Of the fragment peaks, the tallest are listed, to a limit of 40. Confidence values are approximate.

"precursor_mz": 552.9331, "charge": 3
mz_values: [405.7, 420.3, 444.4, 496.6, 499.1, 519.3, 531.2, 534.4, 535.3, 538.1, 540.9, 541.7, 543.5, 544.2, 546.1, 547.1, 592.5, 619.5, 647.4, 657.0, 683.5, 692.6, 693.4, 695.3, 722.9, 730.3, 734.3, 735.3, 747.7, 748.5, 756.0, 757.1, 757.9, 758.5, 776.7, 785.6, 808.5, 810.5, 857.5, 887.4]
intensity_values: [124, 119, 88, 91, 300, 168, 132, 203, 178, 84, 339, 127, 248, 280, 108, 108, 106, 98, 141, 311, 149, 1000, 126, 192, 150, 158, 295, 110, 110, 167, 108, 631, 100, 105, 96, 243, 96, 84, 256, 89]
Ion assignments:
420.3,y3 +WSK
519.3,y4 +V
647.4,y5 +Q
734.3,y6 +S
657.0,y11(2+)
692.6,y12(2+) +A
757.1,y13(2+) +E
785.6,y14(2+) +G
810.5,b8
405.7,b8(2+)
619.5,b12(2+)
756.0,b14(2+) +WS
547.1,precursor-18(3+)
735.3,y6+i
Peptide candidates:
  SGEAENLSLSQVWSK, carrying a sodium ion in place of a proton (+21.982 Da) at an undetermined site, probability 90%

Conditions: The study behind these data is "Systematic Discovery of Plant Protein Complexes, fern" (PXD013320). The sample was sourced from Ceratopteris richardii. The sample: run type: fraction series; material: frond extract; extract: native extract, size exclusion chromatography. Enzyme used for proteolysis: trypsin. Measurements were performed with Orbitrap Fusion as the instrument. Fragment tolerance: 0.5 m/z.